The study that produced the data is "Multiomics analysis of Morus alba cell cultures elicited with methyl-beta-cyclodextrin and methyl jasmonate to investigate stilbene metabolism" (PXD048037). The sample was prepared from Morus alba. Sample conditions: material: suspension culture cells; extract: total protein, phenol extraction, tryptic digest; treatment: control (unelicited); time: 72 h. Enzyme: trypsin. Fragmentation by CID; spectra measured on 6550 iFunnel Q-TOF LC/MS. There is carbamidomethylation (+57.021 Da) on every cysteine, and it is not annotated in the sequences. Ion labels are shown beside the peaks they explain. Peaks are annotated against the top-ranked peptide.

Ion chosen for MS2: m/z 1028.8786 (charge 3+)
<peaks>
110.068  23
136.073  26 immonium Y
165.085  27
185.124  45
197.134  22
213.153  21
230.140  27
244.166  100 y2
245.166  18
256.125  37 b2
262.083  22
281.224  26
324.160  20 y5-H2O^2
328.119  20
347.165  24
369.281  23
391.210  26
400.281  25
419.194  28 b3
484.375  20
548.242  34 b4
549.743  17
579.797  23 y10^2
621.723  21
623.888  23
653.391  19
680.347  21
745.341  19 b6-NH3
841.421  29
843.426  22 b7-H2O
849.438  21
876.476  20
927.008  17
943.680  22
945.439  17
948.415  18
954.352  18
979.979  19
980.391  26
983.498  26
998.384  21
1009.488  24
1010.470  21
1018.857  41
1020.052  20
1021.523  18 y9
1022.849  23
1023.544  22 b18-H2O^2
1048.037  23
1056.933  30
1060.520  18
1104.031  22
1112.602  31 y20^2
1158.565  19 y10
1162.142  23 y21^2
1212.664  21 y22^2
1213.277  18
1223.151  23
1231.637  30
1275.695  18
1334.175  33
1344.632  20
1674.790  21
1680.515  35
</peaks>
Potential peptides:
- [Formyl]-LNYELTVKPVILGLETDHSVVAEYEPK, 0.35
- anything else, 0.65